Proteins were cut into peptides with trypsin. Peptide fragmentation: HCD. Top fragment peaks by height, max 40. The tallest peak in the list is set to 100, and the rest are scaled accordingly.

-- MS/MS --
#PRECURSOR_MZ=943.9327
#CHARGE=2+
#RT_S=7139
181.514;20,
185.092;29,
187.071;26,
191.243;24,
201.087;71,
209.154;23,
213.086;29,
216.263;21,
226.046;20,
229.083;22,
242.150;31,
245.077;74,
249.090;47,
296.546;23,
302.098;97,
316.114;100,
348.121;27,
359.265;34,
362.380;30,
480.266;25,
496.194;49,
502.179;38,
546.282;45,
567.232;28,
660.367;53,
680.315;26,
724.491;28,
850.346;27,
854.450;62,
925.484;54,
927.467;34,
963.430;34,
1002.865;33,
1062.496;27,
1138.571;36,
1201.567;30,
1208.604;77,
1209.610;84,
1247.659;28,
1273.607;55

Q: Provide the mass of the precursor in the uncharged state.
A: 1885.851 Da, from (m/z − 1.00728) × 2.

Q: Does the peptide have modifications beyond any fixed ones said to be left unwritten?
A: Yes, the peptide is modified: oxidation on M8.

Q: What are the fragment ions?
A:
m/z 201.087: b(2)
m/z 242.150: int(GIA)
m/z 302.098: int(DEG)
m/z 316.114: b(3)
m/z 348.121: int(AM[+15.9949]E)
m/z 359.265: y(3)
m/z 496.194: int(GHWD)
m/z 502.179: b(5)
m/z 660.367: y(5)
m/z 854.450: y(7)
m/z 925.484: y(8)
m/z 1201.567: y(10)
m/z 1208.604: y(11)-CH4SO
m/z 1209.610: y(11)-CH4SO 13C

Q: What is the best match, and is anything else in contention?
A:
- AEDEGIAM[+15.9949]EAGHWDLVK [very strong]

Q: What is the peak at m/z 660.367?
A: The ion observed at m/z 660.367 is y(5). It represents the last 5 residues (WDLVK), charge 1+.

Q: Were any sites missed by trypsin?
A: Zero missed sites.

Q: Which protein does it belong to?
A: Sulfite reductase, dissimilatory-type, gamma subunit (dsrC-1, Q8K5F4), residues 33 to 49.

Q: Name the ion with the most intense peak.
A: Ion: b(3). m/z: 316.114. Corresponds to the first 3 residues (AED), charge 1+.